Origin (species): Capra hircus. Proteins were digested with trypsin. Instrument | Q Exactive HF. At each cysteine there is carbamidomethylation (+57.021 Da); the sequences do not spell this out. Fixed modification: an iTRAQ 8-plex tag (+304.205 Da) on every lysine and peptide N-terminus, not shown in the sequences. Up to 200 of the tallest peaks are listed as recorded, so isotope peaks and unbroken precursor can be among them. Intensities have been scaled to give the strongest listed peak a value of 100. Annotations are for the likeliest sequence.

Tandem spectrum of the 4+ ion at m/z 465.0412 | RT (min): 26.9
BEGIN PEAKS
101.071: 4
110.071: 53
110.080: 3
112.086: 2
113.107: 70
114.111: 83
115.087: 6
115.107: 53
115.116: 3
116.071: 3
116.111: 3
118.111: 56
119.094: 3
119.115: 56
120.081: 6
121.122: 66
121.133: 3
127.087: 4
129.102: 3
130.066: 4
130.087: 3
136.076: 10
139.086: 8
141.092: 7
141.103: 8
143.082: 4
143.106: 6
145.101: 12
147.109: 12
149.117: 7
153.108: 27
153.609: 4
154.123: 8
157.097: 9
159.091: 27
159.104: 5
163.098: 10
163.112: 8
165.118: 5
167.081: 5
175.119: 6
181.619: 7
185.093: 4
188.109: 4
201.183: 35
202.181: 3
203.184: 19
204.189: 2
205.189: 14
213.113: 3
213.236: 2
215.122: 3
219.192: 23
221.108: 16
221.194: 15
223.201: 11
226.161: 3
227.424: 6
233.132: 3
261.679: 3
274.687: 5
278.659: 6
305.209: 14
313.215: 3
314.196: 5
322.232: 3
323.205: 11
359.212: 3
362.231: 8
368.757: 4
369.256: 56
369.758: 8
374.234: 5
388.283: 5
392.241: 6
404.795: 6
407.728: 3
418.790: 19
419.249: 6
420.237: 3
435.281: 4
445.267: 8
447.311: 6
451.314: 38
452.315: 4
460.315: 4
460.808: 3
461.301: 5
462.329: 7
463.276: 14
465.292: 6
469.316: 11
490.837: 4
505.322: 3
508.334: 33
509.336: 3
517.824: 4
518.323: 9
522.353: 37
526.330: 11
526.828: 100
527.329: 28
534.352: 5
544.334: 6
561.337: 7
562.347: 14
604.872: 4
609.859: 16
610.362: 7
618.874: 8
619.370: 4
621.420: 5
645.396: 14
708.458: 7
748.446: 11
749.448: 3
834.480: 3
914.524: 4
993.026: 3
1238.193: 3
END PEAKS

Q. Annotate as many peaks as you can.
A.
ion	m/z
y1 +K	451.314
y1++	226.161
y2 +A	522.353
y2++	261.679
y3 +V	621.420
y4 +S	708.458
b1++ +K	369.256
b2++ +V	418.790
b3++ +T	469.316
b4++ +D	526.828
b6++ +PS	618.874
y2-NH3	505.322
b3-H2O++	460.315
b3-NH3++	460.808
b4-H2O++	517.824
b4-NH3++	518.323
b6-H2O++	609.859
intact tag	305.209
reporter ion	113.107
reporter ion	114.111
reporter ion	115.107
reporter ion	115.116
reporter ion	116.111
reporter ion	118.111
reporter ion	119.115
reporter ion	121.122
b1++ isotope	369.758
y1 isotope	452.315
b4++ isotope	527.329
b6-H2O++ isotope	610.362

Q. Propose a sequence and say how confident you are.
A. {"KVTDPSVAK": "confident"}

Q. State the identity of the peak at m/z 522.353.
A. The peak at m/z 522.353 is the ion y2, which here means the last 2 residues (AK), charge 1+.

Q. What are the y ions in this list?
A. y1, y2, y3 and y4.